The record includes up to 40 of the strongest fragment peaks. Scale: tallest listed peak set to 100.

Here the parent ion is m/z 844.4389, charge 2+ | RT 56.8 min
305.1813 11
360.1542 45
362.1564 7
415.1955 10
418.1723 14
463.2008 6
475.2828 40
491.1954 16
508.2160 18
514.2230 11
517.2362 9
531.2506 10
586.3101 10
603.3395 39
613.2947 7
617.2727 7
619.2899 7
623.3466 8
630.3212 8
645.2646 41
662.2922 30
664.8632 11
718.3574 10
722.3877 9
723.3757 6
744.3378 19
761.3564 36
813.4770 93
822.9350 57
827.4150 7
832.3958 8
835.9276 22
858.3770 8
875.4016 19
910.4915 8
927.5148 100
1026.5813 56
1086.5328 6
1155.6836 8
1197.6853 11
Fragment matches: y3 305.1813 | y5 475.2828 | y6 603.3395 | y8 813.4770 | y9 927.5148 | y10 1026.5813 | y11 1197.6853 | y12²⁺ 664.8632 | b3 360.1542 | b4 491.1954 | b5 662.2922 | b6 761.3564 | b7 875.4016 | y6-NH3 586.3101 | y9-NH3 910.4915 | b5-NH3 645.2646 | b6-NH3 744.3378 | b7-NH3 858.3770 | a4 463.2008 | prec-NH3²⁺ 835.9276 | int DMK(+43.01) 418.1723 | int DMK(+43.01)V 517.2362 | int LDMK(+43.01) 531.2506
Peptide: MLDMK(+43.01)VNPIQGLASK
Estimated confidence: 90%
Also possible: none close
Molecular formula: C72H126N20O22S2
Error: -9.7 ppm
Share of listed intensity explained: 77%
Backbone bonds with an ion: 8 of 14
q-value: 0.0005
Residues the ladder does not order: M1-D3, P8-I9, G11-L12, A13-K15

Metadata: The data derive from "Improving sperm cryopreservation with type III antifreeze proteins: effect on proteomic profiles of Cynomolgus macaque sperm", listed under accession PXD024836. The peptides come from proteins digested with trypsin. Measured on timsTOF Pro.